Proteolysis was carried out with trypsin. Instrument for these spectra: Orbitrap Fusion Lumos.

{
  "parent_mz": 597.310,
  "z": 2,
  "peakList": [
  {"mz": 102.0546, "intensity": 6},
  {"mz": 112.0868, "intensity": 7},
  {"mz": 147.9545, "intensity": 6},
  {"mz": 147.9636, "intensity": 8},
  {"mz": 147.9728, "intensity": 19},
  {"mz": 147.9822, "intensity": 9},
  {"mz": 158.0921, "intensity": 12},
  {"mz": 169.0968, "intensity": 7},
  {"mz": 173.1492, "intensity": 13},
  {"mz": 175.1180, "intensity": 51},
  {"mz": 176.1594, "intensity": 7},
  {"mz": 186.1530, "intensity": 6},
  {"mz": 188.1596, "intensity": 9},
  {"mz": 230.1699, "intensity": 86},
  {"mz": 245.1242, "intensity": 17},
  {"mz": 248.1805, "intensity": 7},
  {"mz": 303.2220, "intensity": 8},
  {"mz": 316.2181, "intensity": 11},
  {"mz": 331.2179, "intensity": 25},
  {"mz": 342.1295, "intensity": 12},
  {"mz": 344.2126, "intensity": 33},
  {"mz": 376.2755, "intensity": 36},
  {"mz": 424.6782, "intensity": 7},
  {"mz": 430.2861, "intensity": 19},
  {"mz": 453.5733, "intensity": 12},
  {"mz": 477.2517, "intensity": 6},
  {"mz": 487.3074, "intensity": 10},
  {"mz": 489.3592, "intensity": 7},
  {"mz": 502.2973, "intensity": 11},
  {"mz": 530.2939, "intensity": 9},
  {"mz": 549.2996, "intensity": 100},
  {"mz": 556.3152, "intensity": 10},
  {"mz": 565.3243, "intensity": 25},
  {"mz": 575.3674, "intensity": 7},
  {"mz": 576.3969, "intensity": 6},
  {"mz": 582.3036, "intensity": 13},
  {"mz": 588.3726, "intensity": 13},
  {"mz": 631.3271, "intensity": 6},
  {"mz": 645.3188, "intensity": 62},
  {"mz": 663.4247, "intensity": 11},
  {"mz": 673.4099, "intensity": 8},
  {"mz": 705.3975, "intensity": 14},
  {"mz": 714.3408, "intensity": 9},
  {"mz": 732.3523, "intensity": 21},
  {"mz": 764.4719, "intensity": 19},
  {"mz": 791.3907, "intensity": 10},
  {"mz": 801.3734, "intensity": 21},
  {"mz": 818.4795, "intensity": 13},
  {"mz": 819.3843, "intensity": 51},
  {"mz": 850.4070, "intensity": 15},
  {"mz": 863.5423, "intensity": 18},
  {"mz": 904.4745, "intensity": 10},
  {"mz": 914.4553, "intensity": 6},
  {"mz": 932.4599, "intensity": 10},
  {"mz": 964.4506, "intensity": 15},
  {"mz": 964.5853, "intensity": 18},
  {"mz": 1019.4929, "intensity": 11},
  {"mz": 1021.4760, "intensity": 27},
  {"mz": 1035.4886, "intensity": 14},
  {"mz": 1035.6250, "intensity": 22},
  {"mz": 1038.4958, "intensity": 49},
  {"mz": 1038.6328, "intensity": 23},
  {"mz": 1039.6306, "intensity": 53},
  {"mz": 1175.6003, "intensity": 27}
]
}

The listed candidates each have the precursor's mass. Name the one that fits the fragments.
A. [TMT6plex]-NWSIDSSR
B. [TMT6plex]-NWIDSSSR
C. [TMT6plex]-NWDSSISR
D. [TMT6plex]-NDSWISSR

[TMT6plex]-NWDSSISR, choice C.

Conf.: 99%
Explained peaks:
R-NH3 immonium	112.09
y1-NH3	158.09
y1	175.12
intact tag	230.17
y2-NH3	245.12
a1	316.22
b1	344.21
a2	502.30
b2	530.29
y5	549.30
b3	645.32
b4-H2O	714.34
b4	732.35
a5	791.39
b5-H2O	801.37
b5	819.38
y7	850.41
a6	904.47
b6-H2O	914.46
b6	932.46
b7	1019.49